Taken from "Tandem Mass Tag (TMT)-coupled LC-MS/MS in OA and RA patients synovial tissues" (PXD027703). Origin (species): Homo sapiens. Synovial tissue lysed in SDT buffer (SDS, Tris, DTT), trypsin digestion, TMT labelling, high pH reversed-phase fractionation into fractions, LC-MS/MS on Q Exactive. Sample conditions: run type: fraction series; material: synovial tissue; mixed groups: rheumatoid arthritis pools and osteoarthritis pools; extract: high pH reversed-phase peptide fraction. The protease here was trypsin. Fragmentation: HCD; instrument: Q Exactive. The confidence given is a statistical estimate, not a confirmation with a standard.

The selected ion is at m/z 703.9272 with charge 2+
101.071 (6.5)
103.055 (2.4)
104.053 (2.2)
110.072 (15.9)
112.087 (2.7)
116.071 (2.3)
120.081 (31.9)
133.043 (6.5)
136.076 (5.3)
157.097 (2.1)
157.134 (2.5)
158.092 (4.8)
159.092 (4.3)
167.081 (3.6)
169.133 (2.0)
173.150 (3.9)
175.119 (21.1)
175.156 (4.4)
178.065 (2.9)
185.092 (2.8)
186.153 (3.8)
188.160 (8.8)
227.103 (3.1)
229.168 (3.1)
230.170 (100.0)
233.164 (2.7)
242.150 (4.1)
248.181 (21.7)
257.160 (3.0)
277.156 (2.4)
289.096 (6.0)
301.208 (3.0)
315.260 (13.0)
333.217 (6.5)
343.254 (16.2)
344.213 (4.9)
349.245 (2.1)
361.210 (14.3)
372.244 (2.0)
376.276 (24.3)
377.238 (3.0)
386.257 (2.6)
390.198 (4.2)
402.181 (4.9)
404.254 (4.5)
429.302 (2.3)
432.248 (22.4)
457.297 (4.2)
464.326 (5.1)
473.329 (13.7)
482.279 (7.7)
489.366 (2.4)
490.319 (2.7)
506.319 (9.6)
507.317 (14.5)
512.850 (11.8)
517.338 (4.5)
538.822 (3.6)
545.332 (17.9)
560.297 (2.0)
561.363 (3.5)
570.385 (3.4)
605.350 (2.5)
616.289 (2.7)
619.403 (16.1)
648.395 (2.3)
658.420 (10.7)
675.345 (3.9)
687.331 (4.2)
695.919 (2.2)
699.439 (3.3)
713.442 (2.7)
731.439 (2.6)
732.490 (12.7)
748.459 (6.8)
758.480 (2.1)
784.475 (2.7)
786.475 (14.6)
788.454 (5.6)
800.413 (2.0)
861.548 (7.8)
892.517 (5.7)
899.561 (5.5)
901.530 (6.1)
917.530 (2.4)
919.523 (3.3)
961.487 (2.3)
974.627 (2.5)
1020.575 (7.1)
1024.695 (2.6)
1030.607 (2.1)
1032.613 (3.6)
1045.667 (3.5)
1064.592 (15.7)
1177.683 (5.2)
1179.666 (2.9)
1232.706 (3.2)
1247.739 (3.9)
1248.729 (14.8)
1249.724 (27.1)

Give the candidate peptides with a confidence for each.
(tmt)-IYLIC(cam)QIVR - 0.99

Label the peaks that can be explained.
230.170 [tag ion] | 175.119 [y1] | 343.254 [b1] | 619.403 [b3] | 1064.592 [y8] | 315.260 [a1] | 732.490 [b4] | 506.319 [b2] | 1020.575 [b6] | 133.043 [imm(C(cam))] | 101.071 [imm(Q)] | 901.530 [y7] | 892.517 [b5] | 136.076 [imm(Y)] | 158.092 [y1-NH3] | 257.160 [y2-NH3] | 112.087 [imm(R-NH3)]
Further peaks fit a co-eluting peptide: (tmt)-MAILQIMK(tmt), 2+, precursor 703.44. Ions: 376.276 [y1] | 432.248 [b2] | 507.317 [y2] | 545.332 [b3] | 658.420 [b4] | 748.459 [y4] | 786.475 [b5] | 861.548 [y5] | 899.561 [b6] | 974.627 [y6] | 1030.607 [b7] | 1045.667 [y7]